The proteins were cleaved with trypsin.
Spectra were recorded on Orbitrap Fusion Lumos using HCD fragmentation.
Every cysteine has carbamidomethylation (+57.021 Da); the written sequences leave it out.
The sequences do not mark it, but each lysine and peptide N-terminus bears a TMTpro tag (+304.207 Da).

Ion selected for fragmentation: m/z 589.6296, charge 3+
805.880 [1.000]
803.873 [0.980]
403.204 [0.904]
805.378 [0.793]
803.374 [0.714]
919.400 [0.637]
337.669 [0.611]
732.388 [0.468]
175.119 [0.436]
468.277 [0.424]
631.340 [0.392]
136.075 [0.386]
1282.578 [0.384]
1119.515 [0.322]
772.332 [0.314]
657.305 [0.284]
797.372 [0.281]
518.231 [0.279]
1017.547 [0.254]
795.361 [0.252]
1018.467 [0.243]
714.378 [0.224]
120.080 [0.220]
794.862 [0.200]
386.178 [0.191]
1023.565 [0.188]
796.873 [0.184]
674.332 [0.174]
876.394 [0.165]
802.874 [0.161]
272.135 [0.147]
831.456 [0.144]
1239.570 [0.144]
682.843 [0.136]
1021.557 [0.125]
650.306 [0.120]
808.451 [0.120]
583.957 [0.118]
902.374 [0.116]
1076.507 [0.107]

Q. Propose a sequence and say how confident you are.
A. YYTVFDRDNNR (0.99)

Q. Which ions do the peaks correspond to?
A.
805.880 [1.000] ?
803.873 [0.980] ?
403.204 [0.904] y(3)
805.378 [0.793] ?
803.374 [0.714] ?
919.400 [0.637] y(7)-NH3
337.669 [0.611] y(5)(2+)
732.388 [0.468] b(3)
175.119 [0.436] y(1)
468.277 [0.424] b(1)
631.340 [0.392] b(2)
136.075 [0.386] imm. Y
1282.578 [0.384] y(10)-NH3
1119.515 [0.322] y(9)-NH3
772.332 [0.314] y(6)-NH3
657.305 [0.284] y(5)-NH3
797.372 [0.281] ?
518.231 [0.279] y(4)
1017.547 [0.254] ?
795.361 [0.252] ?
1018.467 [0.243] y(8)-NH3
714.378 [0.224] b(3)-H2O
120.080 [0.220] imm. F
794.862 [0.200] ?
386.178 [0.191] y(3)-NH3
1023.565 [0.188] ?
796.873 [0.184] ?
674.332 [0.174] y(5)
876.394 [0.165] ?
802.874 [0.161] ?
272.135 [0.147] y(2)-NH3
831.456 [0.144] b(4)
1239.570 [0.144] ?
682.843 [0.136] b(8)(2+)
1021.557 [0.125] ?
650.306 [0.120] y(10)(2+)
808.451 [0.120] ?
583.957 [0.118] precursor-NH3(3+)
902.374 [0.116] ?
1076.507 [0.107] ?